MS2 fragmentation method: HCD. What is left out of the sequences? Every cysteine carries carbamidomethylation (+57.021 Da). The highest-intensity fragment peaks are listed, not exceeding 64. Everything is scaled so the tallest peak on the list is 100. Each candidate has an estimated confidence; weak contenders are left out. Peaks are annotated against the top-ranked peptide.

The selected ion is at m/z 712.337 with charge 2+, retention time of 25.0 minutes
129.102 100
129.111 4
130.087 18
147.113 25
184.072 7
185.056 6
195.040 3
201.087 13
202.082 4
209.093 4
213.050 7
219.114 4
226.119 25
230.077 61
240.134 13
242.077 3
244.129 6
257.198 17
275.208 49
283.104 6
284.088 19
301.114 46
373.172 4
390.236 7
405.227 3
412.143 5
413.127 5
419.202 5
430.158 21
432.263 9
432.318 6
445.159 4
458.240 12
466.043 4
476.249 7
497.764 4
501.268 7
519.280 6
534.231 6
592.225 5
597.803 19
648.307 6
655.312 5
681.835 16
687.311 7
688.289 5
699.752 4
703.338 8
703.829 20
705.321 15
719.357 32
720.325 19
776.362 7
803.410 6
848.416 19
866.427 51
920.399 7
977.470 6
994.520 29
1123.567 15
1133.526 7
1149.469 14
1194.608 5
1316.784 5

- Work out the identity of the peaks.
  147.11: y1; 275.21: y2; 390.24: y3; 519.28: y4; 719.36: y6; 866.43: y7; 994.52: y8; 497.76: y8++; 1123.57: y9; 1194.61: y10; 597.80: y10++; 655.31: y11++; 230.08: b2; 301.11: b3; 430.16: b4; 705.32: b6; 776.36: b7; 1149.47: b10; 129.10: y1-H2O; 130.09: y1-NH3; 257.20: y2-H2O; 501.27: y4-H2O; 848.42: y7-H2O; 213.05: b2-NH3; 283.10: b3-H2O; 284.09: b3-NH3; 412.14: b4-H2O; 413.13: b4-NH3; 687.31: b6-H2O; 688.29: b6-NH3; 202.08: a2; 703.34: p-H2O++; 703.83: p-NH3++; 201.09: AE internal; 219.11: FA internal; 244.13: DK internal; 373.17: EDK internal; 445.16: AEED internal; 476.25: AEKF internal

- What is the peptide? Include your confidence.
  NDAEKFAEEDKK (high, 99%)

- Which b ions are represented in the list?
  b2, b3, b4, b6, b7 and b10.

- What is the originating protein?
  Endoplasmic reticulum chaperone BiP (HSPA5, P11021), residues 543 to 554.

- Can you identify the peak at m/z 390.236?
  The ion at m/z 390.236 is y3, corresponding to the last 3 residues (DKK), charge 1+.